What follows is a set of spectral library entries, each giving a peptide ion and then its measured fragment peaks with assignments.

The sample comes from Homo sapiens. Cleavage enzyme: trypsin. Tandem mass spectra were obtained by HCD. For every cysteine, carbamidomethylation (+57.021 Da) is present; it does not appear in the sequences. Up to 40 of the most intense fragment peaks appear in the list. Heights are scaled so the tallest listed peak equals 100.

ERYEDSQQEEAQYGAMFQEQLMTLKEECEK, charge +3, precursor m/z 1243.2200
136.077 | 25 (Imm-Y); 147.113 | 22 (y1); 436.187 | 31 (y3); 565.234 | 28 (y4); 647.762 | 20 (b10++); 683.282 | 23 (b11++); 693.288 | 63 (b5); 694.281 | 66 (y5)
704.845 | 20 (y11++); 822.368 | 63 (y6); 892.887 | 33 (b15++); 906.928 | 21 (y14++); 935.461 | 36 (y7); 1036.488 | 100 (y8); 1036.977 | 21; 1118.519 | 34
1165.492 | 47 (b9); 1166.466 | 25; 1167.541 | 65 (y9); 1186.225 | 20; 1189.901 | 22; 1192.246 | 32; 1237.218 | 21 (prec-H2O+++); 1237.539 | 98 (prec-NH3+++)
1245.190 | 40; 1280.629 | 38 (y10); 1282.597 | 29; 1294.523 | 39 (b10); 1347.576 | 21; 1365.562 | 38 (b11); 1408.705 | 26 (y11); 1409.670 | 22
1493.621 | 54 (b12); 1518.677 | 29; 1537.727 | 29 (y12); 1656.696 | 27 (b13); 1665.776 | 20 (y13); 1666.766 | 22 (y13 isotope); 1784.728 | 22 (b15); 1813.844 | 30
Posterior probability: 99%

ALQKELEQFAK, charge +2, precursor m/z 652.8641
120.081 | 42 (Imm-F); 129.103 | 62 (y1-H2O); 130.086 | 39 (y1-NH3); 147.113 | 62 (y1); 157.134 | 85 (a2); 173.128 | 14; 183.112 | 40; 185.128 | 42 (b2)
201.123 | 41 (y2-NH3); 218.149 | 39 (y2); 229.118 | 44; 239.149 | 36; 240.134 | 40 (int KE-H2O); 258.144 | 14 (int KE); 284.010 | 19; 313.186 | 13 (b3)
332.109 | 14; 355.069 | 66; 359.028 | 43; 360.027 | 37; 361.028 | 38; 365.217 | 22 (y3); 389.240 | 13; 443.510 | 37
443.569 | 20; 475.266 | 12 (y4-H2O); 476.250 | 15 (y4-NH3); 493.278 | 15 (y4); 551.797 | 38 (y9-H2O++); 622.325 | 21; 633.307 | 19; 735.402 | 55 (y6)
736.415 | 16; 846.432 | 14 (y7-H2O); 861.419 | 47; 864.446 | 95 (y7); 902.547 | 12; 976.456 | 21; 992.537 | 100 (y8); 1077.489 | 40
Posterior probability: 99%

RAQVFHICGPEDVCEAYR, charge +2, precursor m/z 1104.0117
112.087 | 4 (Imm-R-NH3); 157.109 | 5 (y1-H2O); 175.119 | 31 (y1); 409.220 | 22 (y3); 427.278 | 3 (a4); 455.272 | 5 (b4); 585.314 | 4 (b5-NH3); 602.342 | 8 (b5)
705.833 | 8 (b12++); 722.373 | 7 (b6-NH3); 739.400 | 10 (b6); 755.869 | 4; 797.361 | 78 (y6); 824.491 | 5 (a7); 852.484 | 10 (b7); 899.904 | 7 (b15++)
912.388 | 13 (y7); 935.421 | 7 (b16++); 1012.515 | 6 (b8); 1025.961 | 6 (y17++); 1050.493 | 4; 1058.506 | 21; 1069.539 | 5 (b9); 1073.994 | 8
1074.493 | 12; 1082.499 | 4; 1083.000 | 7; 1086.989 | 8; 1095.004 | 11 (prec-H2O++); 1095.498 | 100 (prec-NH3++); 1138.486 | 5 (y9); 1195.506 | 9 (y10)
1295.636 | 8 (b11); 1355.535 | 7 (y11); 1393.632 | 5 (b12-NH3); 1410.659 | 47 (b12); 1468.622 | 6 (y12); 1605.676 | 4 (y13); 1798.807 | 4 (b15); 2032.901 | 4 (b17)
Posterior probability: 99%

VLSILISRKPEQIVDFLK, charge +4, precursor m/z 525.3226
147.113 | 25 (y1); 173.129 | 93 (int LS-CO); 175.119 | 9; 185.165 | 71 (a2); 199.181 | 14; 201.124 | 46 (int LS); 213.160 | 19 (b2); 260.197 | 14 (y2)
296.197 | 13 (int LSI-H2O); 314.207 | 25 (int LSI); 407.266 | 21 (y3); 420.749 | 8; 522.292 | 9 (y4); 562.670 | 28 (y14+++); 600.363 | 10 (y15+++); 600.699 | 18 (y15+++ isotope)
621.361 | 12 (y5); 629.376 | 44 (y16+++); 630.369 | 13; 633.380 | 9; 640.376 | 9; 640.868 | 9; 667.069 | 19 (y17+++); 713.906 | 9
714.404 | 10; 730.418 | 40 (y12++); 740.430 | 14; 786.959 | 57 (y13++); 797.475 | 9; 798.515 | 8; 801.442 | 9; 834.989 | 8 (y14-NH3++)
840.495 | 11; 843.503 | 100 (y14++); 900.047 | 10 (y15++); 900.544 | 12 (y15++ isotope); 943.562 | 11 (y16++); 944.554 | 9; 1279.740 | 9; 1313.723 | 8
Posterior probability: 99%